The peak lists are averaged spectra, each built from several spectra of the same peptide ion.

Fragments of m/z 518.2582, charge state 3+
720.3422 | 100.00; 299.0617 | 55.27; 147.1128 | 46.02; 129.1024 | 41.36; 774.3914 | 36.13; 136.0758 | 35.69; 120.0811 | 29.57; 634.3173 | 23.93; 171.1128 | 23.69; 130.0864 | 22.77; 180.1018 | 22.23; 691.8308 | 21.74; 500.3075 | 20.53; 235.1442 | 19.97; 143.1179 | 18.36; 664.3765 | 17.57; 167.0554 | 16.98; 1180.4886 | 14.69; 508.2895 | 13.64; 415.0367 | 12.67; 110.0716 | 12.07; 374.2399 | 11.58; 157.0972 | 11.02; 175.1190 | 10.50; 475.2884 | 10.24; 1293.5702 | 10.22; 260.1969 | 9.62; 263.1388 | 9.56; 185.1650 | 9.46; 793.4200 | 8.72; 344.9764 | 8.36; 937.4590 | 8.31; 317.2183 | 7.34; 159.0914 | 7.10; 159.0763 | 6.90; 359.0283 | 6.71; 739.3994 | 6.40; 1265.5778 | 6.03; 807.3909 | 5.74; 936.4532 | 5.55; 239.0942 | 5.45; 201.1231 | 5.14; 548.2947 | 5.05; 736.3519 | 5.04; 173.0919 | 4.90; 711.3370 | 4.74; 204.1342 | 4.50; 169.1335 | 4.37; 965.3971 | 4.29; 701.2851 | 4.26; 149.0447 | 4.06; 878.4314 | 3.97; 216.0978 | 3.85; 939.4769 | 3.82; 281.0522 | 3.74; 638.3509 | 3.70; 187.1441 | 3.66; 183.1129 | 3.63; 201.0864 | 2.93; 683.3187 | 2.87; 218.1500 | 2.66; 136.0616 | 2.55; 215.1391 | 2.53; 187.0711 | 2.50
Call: IGN[Deamidated]GDRAETYTGGLK
Match probability: 99%
PTMs: deamidation on N3; Molecular formula: C65H105N19O25; Calculated monoisotopic mass: 1551.7529 Da; Bonds covered: 12 of 14
Peak identities: [(147.1128, "y1"), (260.1969, "y2"), (317.2183, "y3"), (374.2399, "y4"), (475.2884, "y5"), (638.3509, "y6"), (739.3994, "y7"), (939.4769, "y9"), (548.2947, "y10^2"), (634.3173, "y12^2"), (691.8308, "y13^2"), (720.3422, "y14^2"), (171.1128, "b2"), (1293.5702, "b13"), (129.1024, "y1-H2O"), (130.0864, "y1-NH3"), (683.3187, "y13-NH3^2"), (711.3370, "y14-H2O^2"), (143.1179, "a2"), (1265.5778, "a13"), (159.0763, "internal TG"), (173.0919, "internal AE-CO"), (201.0864, "internal AE"), (216.0978, "internal TGG"), (136.0758, "immonium Y")]

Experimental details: The sample material stems from Escherichia coli. Fragmentation was carried out by HCD.